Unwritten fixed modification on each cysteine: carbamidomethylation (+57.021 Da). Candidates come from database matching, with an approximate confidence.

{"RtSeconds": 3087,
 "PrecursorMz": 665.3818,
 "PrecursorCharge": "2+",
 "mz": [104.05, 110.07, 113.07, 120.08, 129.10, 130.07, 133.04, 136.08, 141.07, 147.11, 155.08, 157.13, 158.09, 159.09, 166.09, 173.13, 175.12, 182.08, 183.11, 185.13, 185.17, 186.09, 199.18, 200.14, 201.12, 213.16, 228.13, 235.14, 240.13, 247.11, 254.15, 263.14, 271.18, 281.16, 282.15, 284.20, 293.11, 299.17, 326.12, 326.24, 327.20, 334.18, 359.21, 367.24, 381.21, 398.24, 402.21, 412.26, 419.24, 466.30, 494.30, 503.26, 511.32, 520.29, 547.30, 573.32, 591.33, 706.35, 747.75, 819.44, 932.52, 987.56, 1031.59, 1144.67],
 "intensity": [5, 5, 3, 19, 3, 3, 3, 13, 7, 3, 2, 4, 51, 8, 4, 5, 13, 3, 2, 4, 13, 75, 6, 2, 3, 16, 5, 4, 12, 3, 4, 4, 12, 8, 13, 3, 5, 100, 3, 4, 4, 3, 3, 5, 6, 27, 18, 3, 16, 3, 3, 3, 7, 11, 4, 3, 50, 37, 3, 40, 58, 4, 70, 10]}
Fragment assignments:
* 175.12 = y1+
* 419.24 = y3+
* 520.29 = y4+
* 591.33 = y5+
* 706.35 = y6+
* 819.44 = y7+
* 932.52 = y8+
* 1031.59 = y9+
* 1144.67 = y10+
* 186.09 = b2+
* 299.17 = b3+
* 398.24 = b4+
* 511.32 = b5+
* 402.21 = y3-NH3+
* 503.26 = y4-NH3+
* 573.32 = y5-H2O+
* 281.16 = b3-H2O+
* 282.15 = b3-NH3+
* 381.21 = b4-NH3+
* 494.30 = b5-NH3+
* 158.09 = a2+
* 271.18 = a3+
* 157.13 = internal-AI-CO
* 185.13 = internal-AI
* 185.17 = internal-IV-CO
* 213.16 = internal-IV
* 284.20 = internal-AIV
* 326.24 = internal-IVL
* 120.08 = imm F
Match: NAIVLIDATPFR (0.99)
PTMs: none | Formula: C61H100N16O17 | Calculated monoisotopic mass: 1328.7452 Da | Share of listed intensity explained: 82% | Bonds covered: 9 of 11 | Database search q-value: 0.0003 | Stretches of unproven order: N1-A2, P10-F11

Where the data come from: The sample derives from Macrostomum lignano. Footprint, tail tissue or PNA pull-down proteins reduced (DTT), alkylated (iodoacetamide), digested with trypsin, chymotrypsin, V8, LysC or LysN, ZipTip C18 cleanup; nano-HPLC C18 column coupled to Q Exactive. Experimental condition: strain: DV1; material: tail tissue; extract: deglycosylated. Proteins were digested with trypsin. Instrument: Q Exactive (fragmentation by HCD).